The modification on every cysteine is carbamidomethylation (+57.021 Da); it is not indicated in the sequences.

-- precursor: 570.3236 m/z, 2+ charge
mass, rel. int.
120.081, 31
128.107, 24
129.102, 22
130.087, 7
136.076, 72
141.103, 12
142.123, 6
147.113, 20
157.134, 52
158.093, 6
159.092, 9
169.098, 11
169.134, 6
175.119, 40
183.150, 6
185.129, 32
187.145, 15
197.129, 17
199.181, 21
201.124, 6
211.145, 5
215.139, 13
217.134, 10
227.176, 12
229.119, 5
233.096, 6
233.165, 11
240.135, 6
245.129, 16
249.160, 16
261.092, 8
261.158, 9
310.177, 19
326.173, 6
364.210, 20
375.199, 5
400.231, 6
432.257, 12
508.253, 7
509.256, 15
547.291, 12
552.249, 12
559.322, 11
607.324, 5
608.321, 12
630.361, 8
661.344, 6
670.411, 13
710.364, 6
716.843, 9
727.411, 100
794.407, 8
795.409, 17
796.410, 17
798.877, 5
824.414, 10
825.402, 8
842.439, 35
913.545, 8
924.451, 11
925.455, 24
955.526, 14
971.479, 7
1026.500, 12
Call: ALIDPAALAER
Probability correct: 0.99
Modified residues: none
Molecular formula: C50H86N14O16
Protein's organism: Bombyx mori
Peaks accounted for: 157.134 a2 | 158.093 y1-NH3 | 175.119 y1 | 185.129 b2 | 240.135 int. PAA | 326.173 int. IDP | 364.210 y7^2 | 375.199 y3 | 559.322 y5 | 630.361 y6 | 727.411 y7 | 842.439 y8 | 955.526 y9

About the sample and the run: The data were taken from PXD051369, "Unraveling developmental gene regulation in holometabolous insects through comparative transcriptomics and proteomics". Source species: Bombyx mori. Sample conditions: material: whole animal; time: pupa, day 3 post-pupation; stage: pupa. Enzyme used for proteolysis: trypsin. The fragmentation method was HCD, and the measurements were made on Orbitrap Exploris 480.